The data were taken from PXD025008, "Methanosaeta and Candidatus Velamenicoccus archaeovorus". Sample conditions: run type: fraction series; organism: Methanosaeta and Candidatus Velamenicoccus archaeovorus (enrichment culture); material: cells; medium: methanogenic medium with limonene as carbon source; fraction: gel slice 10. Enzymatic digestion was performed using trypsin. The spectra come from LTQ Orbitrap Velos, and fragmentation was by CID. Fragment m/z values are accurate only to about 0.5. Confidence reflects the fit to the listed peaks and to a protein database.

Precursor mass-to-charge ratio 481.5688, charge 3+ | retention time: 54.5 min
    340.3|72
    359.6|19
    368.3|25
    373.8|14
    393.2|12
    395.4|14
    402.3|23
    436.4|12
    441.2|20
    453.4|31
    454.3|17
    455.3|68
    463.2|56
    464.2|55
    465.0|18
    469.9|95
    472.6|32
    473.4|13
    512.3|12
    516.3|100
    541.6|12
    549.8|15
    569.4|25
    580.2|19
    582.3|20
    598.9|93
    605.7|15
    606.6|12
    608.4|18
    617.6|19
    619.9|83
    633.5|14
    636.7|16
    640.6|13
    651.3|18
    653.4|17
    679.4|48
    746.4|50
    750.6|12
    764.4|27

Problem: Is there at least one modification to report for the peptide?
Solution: Modifications to report: none.

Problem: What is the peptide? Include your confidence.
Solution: {"GFTTEDIYNNLR": "near certain, 99%"}

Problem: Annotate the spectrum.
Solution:
* 340.3 = y5^2
* 373.8 = b7-H2O^2
* 402.3 = y3
* 455.3 = b8-H2O^2
* 512.3 = b9-H2O^2
* 516.3 = y4
* 569.4 = y9^2 or b10-H2O^2
* 619.9 = y10^2
* 651.3 = b6
* 679.4 = y5
* 764.4 = b7